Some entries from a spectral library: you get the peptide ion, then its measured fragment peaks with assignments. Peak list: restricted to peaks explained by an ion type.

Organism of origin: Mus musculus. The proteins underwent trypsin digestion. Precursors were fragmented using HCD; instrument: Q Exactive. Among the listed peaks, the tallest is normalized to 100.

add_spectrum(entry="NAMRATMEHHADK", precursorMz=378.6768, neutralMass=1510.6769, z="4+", data=[(607.290,9.5,"y5"),(484.721,8.8,"y8++"),(470.238,21.1,"y4"),(466.555,12.7,"y12+++"),(442.875,23.0,"y11+++"),(434.193,26.9,"y7++"),(399.194,15.2,"y10+++"),(368.672,12.3,"y6++"),(360.162,11.9,"y6-NH3++"),(359.666,32.5,"y6-H2O++"),(333.178,13.2,"y3"),(304.151,15.3,"y5++"),(262.140,16.2,"y2"),(235.622,19.5,"y4++"),(158.093,13.3,"a2"),(147.113,100.0,"y1"),(130.087,85.0,"y1-NH3"),(129.103,85.9,"y1-H2O"),(110.072,66.2,"immonium H")])
Match confidence: 0.99

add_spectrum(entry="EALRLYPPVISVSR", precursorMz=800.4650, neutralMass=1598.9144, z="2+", data=[(1425.822,5.2,"b13"),(1152.683,6.4,"b10"),(1130.660,26.1,"y10"),(1039.594,7.2,"b9"),(1017.576,26.5,"y9"),(854.510,39.8,"y8"),(791.465,100.0,"parent-H2O++"),(746.421,22.3,"b6"),(735.947,39.7,"y13++"),(470.275,7.0,"b4"),(175.120,31.2,"y1"),(173.092,5.4,"a2"),(136.076,46.5,"immonium Y")])
Match confidence: 0.99

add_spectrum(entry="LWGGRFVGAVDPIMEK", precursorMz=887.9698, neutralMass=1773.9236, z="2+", data=[(1628.830,5.1,"b15"),(1368.748,12.0,"b13"),(1340.756,6.6,"a13"),(1158.606,100.0,"b11"),(1141.580,2.0,"b11-NH3"),(1043.575,9.1,"b10"),(878.967,9.7,"parent-H2O++"),(831.429,6.3,"y7"),(816.445,6.1,"b7"),(732.360,2.0,"y6"),(709.874,4.1,"y13++"),(628.332,6.4,"b12++"),(617.333,65.6,"y5"),(471.228,2.3,"PIME internal"),(407.197,21.2,"y3"),(276.156,10.1,"y2"),(258.146,10.4,"y2-H2O"),(228.136,1.9,"VGA internal"),(159.092,2.5,"immonium W"),(147.113,24.4,"y1"),(130.087,10.7,"y1-NH3"),(129.103,21.6,"y1-H2O")])
Match confidence: 0.98

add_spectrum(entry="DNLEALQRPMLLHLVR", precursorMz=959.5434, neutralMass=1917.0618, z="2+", data=[(1743.965,21.1,"b15"),(1558.892,2.8,"y13-NH3"),(1394.744,3.3,"b12"),(1358.821,3.5,"y11-NH3"),(1245.740,2.9,"y10-NH3"),(978.591,19.7,"y8"),(951.029,81.9,"parent-NH3++"),(950.526,18.9,"parent-H2O++"),(940.489,10.9,"b8"),(923.452,2.5,"b8-NH3"),(902.027,100.0,"y15++"),(893.520,4.8,"y15-NH3++"),(872.478,9.6,"b15++"),(822.955,3.0,"b14++"),(766.408,7.9,"b13++"),(723.940,36.7,"y12++"),(543.241,4.5,"b5"),(524.330,2.8,"y4"),(343.162,3.8,"b3"),(230.077,7.3,"b2"),(175.119,36.7,"y1")])
Match confidence: 0.99

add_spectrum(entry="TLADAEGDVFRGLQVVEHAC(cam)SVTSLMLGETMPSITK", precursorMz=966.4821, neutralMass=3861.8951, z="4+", data=[(1800.911,2.5,"b17"),(1671.872,2.9,"b16"),(1585.277,2.3,"b30-H2O++"),(1572.797,2.3,"b15"),(1508.771,2.0,"y14"),(1479.227,2.6,"b28++"),(1450.720,3.6,"b27++"),(1394.186,37.1,"b26++"),(1328.662,35.5,"b25++"),(1319.658,31.0,"b25-H2O++"),(1272.122,19.4,"b24++"),(1263.118,43.2,"b24-H2O++"),(1228.602,8.1,"b23++"),(1219.598,8.0,"b23-H2O++"),(1216.939,5.1,"y34+++"),(1207.606,14.7,"y11"),(1178.077,13.0,"b22++"),(1169.072,8.5,"b22-H2O++"),(1128.542,9.4,"b21++"),(1119.535,5.7,"b21-H2O++"),(1085.026,6.2,"b20++"),(1076.566,29.9,"y10"),(1058.554,3.6,"y10-H2O"),(1005.010,3.1,"b19++"),(969.484,2.6,"b18++"),(963.482,100.0,"y9"),(945.471,9.4,"y9-H2O"),(906.460,21.8,"y8"),(888.450,3.3,"y8-H2O"),(819.401,3.9,"b23+++"),(785.720,2.0,"b22+++"),(777.418,25.8,"y7"),(752.695,2.1,"b21+++"),(676.370,21.7,"y6"),(601.283,2.4,"b6"),(545.330,58.0,"y5"),(538.788,2.0,"y10++"),(527.319,2.9,"y5-H2O"),(448.277,2.7,"y4"),(401.201,4.4,"b4"),(399.224,3.2,"PSIT internal"),(383.191,2.3,"b4-H2O"),(361.245,3.3,"y3"),(300.155,2.8,"LAD internal"),(288.119,3.0,"GET internal"),(286.176,3.1,"b3"),(270.108,2.3,"GET-H2O internal")])
Match confidence: 0.99

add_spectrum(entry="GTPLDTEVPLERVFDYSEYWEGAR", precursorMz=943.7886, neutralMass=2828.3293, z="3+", data=[(1336.151,20.7,"y22++"),(1287.624,23.9,"y21++"),(1278.607,3.9,"y21-H2O++"),(1231.075,88.2,"y20++"),(1222.549,11.0,"y20-NH3++"),(1222.073,3.7,"y20-H2O++"),(1173.565,47.5,"y19++"),(1160.502,22.8,"y9"),(1123.538,24.2,"y18++ isotope"),(1123.031,12.3,"y18++"),(1058.512,41.6,"y17++"),(1049.503,3.1,"y17-H2O++"),(1008.980,100.0,"y16++"),(1000.476,4.7,"y16-NH3++"),(997.444,4.2,"y8"),(937.788,12.4,"parent-H2O+++"),(892.414,4.8,"y7-H2O"),(891.095,47.6,"y22+++"),(839.395,3.3,"y13++"),(813.396,2.8,"b8"),(795.389,3.8,"b8-H2O"),(655.332,16.3,"PLDTEV internal"),(618.304,4.9,"y5"),(556.261,16.4,"PLDTE internal"),(466.231,2.8,"b5-H2O"),(326.172,37.9,"PLD internal"),(303.178,9.6,"y3"),(238.119,5.1,"b3-H2O"),(228.135,5.2,"a3"),(211.145,19.0,"PL internal"),(197.128,2.7,"VP internal")])
Match confidence: 0.99